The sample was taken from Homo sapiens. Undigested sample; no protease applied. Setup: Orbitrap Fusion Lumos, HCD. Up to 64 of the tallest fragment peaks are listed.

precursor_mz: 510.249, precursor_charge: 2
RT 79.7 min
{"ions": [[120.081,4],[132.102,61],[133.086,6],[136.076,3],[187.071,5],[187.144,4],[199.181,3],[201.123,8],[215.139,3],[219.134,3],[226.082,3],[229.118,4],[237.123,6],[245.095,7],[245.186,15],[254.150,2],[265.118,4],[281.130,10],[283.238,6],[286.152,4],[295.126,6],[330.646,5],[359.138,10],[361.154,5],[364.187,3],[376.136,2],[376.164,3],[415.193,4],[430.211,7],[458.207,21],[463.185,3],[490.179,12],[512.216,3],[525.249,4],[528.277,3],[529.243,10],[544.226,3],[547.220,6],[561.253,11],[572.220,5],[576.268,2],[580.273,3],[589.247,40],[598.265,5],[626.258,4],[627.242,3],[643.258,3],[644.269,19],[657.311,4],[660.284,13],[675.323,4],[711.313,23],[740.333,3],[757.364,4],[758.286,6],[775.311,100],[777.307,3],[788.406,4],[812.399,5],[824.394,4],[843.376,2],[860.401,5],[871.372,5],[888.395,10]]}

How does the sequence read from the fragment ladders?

The neutral mass of the precursor (m/z 510.249, 2+) is 1018.483 Da.

Here is the b series, read from the N-terminus and starting from a proton (1.007):
b2 245.095: +244.088 = possibly D + E, or M(+15.99) + P
b3 376.136: +131.041 = M
b4 490.179: +114.043 = N
b5 589.247: +99.068 = V
b6 660.284: +71.037 = A
b7 775.311: +115.027 = D
b8 888.395: +113.084 = L/I
Last b ion to whole peptide (MH+, less water): 113.09 = L/I

So far the sequence reads [244.088 Da]MNVADLL, with masses in place of the unread parts. Any L could be I.

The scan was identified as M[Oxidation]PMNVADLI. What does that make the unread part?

M[Oxidation]P weighs 244.088, for the gap of 244.088.
Total: 1018.483 Da calculated, 1018.483 Da from the precursor.

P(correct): 95%
Interpreted peaks: 132.102 is y1 | 245.186 is y2 | 245.095 is b2 | 376.136 is b3 | 490.179 is b4 | 589.247 is b5 | 660.284 is b6 | 775.311 is b7 | 888.395 is b8 | 525.249 is b5-CH4SO | 572.220 is b5-NH3 | 643.258 is b6-NH3 | 711.313 is b7-CH4SO | 758.286 is b7-NH3 | 824.394 is b8-CH4SO | 871.372 is b8-NH3 | 561.253 is a5 | 860.401 is a8 | 187.071 is int AD | 201.123 is int DL-CO | 229.118 is int DL